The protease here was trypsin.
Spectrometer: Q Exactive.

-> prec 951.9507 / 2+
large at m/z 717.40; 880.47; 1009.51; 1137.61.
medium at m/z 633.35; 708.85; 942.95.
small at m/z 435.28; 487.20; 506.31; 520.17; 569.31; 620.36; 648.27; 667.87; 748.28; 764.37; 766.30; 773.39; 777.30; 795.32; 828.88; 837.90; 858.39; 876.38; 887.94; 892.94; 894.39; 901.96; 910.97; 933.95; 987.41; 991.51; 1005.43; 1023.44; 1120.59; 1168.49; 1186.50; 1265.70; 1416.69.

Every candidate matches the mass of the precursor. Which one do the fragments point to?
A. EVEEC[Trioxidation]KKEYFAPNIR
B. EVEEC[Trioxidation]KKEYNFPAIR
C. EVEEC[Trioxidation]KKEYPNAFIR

The answer is C, EVEEC[Trioxidation]KKEYPNAFIR. The number of matched b and y ions is 16 for A, 16 for B and 19 for C.

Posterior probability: 90%
Labelled peaks: 717.40 (y6); 1137.61 (y9); 880.47 (y7); 1009.51 (y8); 942.95 (precursor-H2O++); 633.35 (y10++); 708.85 (y11++); 837.90 (y13++); 1265.70 (y10); 1168.49 (b9-H2O); 1005.43 (b8-H2O); 1416.69 (y11); 435.28 (y3); 1186.50 (b9); 569.31 (y9++); 506.31 (y4); 828.88 (y13-H2O++); 876.38 (b7-H2O); 773.39 (y12++); 620.36 (y5); 1023.44 (b8); 764.37 (y12-H2O++); 487.20 (b4); 766.30 (b6); 1120.59 (y9-NH3); 991.51 (y8-H2O); 894.39 (b7); 748.28 (b6-H2O)